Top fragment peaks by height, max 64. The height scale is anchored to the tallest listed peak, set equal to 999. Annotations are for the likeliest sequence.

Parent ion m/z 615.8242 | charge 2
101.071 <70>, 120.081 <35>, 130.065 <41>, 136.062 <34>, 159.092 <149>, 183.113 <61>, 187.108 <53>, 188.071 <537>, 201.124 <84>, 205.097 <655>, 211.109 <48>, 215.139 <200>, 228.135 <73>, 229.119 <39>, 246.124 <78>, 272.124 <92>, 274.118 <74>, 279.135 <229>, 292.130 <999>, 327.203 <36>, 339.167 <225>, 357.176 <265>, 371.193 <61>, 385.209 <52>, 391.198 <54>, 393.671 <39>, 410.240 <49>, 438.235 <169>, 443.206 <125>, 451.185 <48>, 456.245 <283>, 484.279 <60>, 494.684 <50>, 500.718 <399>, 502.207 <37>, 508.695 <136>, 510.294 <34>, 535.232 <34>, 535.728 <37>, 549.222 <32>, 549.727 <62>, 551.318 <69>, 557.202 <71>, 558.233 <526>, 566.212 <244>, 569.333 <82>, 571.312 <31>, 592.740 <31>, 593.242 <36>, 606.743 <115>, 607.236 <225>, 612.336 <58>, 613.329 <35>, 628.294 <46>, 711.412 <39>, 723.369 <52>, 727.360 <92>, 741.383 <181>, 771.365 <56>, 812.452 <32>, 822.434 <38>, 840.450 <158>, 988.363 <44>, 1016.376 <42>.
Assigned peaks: y1 = 205.097; y2 = 292.130; y3 = 391.198; b2 = 229.119; b3 = 357.176; b4 = 456.245; b5 = 569.333; b7 = 741.383; b8 = 840.450; y2-H2O = 274.118; b2-H2O = 211.109; b3-H2O = 339.167; b4-H2O = 438.235; b5-H2O = 551.318; b7-H2O = 723.369; b8-H2O = 822.434; a2 = 201.124; a8 = 812.452; internal VS = 187.108; internal VQ = 228.135; internal DGV = 272.124; internal VQV = 327.203; internal DGVV = 371.193; internal VIDG = 385.209; imm Q = 101.071; imm W = 159.092
Potential peptides:
- EVQVIDGVVSW	0.99
Mods: none; Precursor error: +3.8 ppm; Intensity explained: 50%; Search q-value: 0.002; Measured neutral mass: 1229.634 Da; Termini: one end was not made by the enzyme; Order taken from the database: E1-V2, D6-G7

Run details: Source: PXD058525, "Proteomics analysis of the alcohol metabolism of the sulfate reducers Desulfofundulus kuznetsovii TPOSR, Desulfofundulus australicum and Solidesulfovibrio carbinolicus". Sample details: organism: Desulfofundulus kuznetsovii; strain: TPOSR; material: cells; genotype: wild type; treatment: electron donor: lactate (control); dose: 20 mM; time: mid-exponential phase; setting: 55 °C. Digested with trypsin. Instrument: Orbitrap Exploris 480, HCD.